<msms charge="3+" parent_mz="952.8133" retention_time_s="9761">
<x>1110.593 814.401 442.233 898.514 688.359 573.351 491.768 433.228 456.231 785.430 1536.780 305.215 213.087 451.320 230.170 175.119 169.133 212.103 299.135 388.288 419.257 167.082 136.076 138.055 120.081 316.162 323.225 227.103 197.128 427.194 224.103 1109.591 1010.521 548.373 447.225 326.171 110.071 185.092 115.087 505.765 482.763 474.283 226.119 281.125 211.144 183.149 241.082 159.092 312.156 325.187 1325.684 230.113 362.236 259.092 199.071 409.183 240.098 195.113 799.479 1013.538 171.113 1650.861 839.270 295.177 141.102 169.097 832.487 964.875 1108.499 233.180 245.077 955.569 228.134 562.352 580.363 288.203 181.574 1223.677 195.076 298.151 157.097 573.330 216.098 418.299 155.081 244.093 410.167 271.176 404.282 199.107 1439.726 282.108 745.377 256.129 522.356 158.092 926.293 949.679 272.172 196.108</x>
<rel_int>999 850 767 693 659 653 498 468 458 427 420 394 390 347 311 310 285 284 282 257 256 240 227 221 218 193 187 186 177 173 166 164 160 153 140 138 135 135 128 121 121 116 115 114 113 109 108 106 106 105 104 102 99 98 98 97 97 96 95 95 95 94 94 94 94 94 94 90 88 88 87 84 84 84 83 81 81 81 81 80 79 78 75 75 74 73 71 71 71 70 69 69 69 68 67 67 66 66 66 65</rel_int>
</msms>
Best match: (tmtpro)-GGPGDGS(ph)PVVLPNSQPDLPDVWLR
Assignment confidence: confident
Chemical formula: C118[13C]7H196N31[15N]2O41P; Precursor mass error: +0.0 ppm; Matched intensity: 44%; Bonds covered: 17 of 23; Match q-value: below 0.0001; Protein: Protein dispatched homolog 2 (DISP2, A7MBM2); Location: 1367-1390; Species: Homo sapiens; Precursor neutral mass: 2855.418 Da; Residues whose order the peaks leave open: P3-G4, S7-V9, V10-L11, S14-Q15, P19-D20
Fragment assignments:
| m/z | ion |
|---|---|
| 175.119 | y1 |
| 288.203 | y2 |
| 474.283 | y3 |
| 573.351 | y4 |
| 785.430 | y6 |
| 898.514 | y7 |
| 1013.538 | y8 |
| 1110.593 | y9 |
| 1325.684 | y11 |
| 1439.726 | y12 |
| 1536.780 | y13 |
| 362.236 | b1 |
| 419.257 | b2 |
| 573.330 | b4 |
| 688.359 | b5 |
| 745.377 | b6 |
| 1108.499 | b9 |
| 158.092 | y1-NH3 |
| 271.176 | y2-NH3 |
| 814.401 | b7-H3PO4 |
| 1010.521 | b9-H3PO4 |
| 1109.591 | b10-H3PO4 |
| 212.103 | int GPG |
| 281.125 | int PNS-H2O |
| 299.135 | int PNS |
| 312.156 | int PDV |
| 325.187 | int LPN |
| 326.171 | int PDL |
| 427.194 | int PNSQ |
| 159.092 | immonium W |
| 305.215 | intact tag |

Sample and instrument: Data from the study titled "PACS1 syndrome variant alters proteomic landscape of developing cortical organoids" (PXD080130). Sampled organism(s): Homo sapiens. Organoids were sonicated and digested with trypsin on S-Traps, then labelled in five TMTpro 16-plexes with a pooled reference channel. Peptides were split for high-pH reverse-phase fractionation (8 fractions) and Fe-NTA phosphopeptide enrichment (5 fractions), then analysed on an Orbitrap Fusion Lumos. Conditions of this sample: material: cortical organoids. Peptides were produced with trypsin as the protease. Precursors were fragmented using HCD; instrument: Orbitrap Fusion Lumos.